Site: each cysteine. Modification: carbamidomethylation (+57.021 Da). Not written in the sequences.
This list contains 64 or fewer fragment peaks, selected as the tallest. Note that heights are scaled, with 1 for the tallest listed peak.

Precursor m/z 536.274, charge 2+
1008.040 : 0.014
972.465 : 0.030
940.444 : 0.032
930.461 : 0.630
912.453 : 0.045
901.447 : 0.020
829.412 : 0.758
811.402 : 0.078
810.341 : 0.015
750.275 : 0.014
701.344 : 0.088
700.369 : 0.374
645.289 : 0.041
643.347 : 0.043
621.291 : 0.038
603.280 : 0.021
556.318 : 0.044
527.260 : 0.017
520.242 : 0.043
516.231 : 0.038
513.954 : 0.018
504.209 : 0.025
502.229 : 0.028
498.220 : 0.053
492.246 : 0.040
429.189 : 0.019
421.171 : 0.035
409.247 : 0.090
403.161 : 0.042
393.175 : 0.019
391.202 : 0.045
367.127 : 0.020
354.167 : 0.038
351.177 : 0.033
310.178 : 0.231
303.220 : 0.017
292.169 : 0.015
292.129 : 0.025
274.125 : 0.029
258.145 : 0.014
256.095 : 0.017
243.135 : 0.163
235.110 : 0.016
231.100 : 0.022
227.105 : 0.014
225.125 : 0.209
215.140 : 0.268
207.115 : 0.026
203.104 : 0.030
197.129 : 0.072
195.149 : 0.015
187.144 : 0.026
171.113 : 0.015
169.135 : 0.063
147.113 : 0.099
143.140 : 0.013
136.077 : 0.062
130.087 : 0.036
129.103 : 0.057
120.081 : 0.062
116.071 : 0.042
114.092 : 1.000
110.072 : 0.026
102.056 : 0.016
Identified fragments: y1 +K at 147.113; y2 +Y at 310.178; y3 +V at 409.247; y4 +F at 556.318; y5 +S at 643.347; y6 +G at 700.369; y7 +E at 829.412; y8 +T at 930.461; b2 +(ac)-VT at 243.135; b5 +EGS at 516.231; y1-H2O at 129.103; y1-NH3 at 130.087; y2-H2O at 292.169; y7-H2O at 811.402; y8-H2O at 912.453; b2-H2O at 225.125; b3-H2O at 354.167; b5-H2O at 498.220; b6-H2O at 645.289; a1 at 114.092; a2 at 215.140; internal TE-CO at 203.104; internal SF-CO at 207.115; internal TE at 231.100; internal SF at 235.110; internal GSF at 292.129; internal GSFV at 391.202; internal EGSF at 421.171; imm E at 102.056; imm F at 120.081; imm Y at 136.077
Top candidate: (ac)-VTEGSFVYK
Posterior probability: 99%
Molecular formula: C50H74N10O16
Monoisotopic mass: 1070.5284 Da
Bonds covered: 8 of 8
Species: Homo sapiens
Neutral mass: 1070.533 Da

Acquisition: Taxon: Homo sapiens. Protein cleavage by trypsin. MS2 fragmentation method: HCD.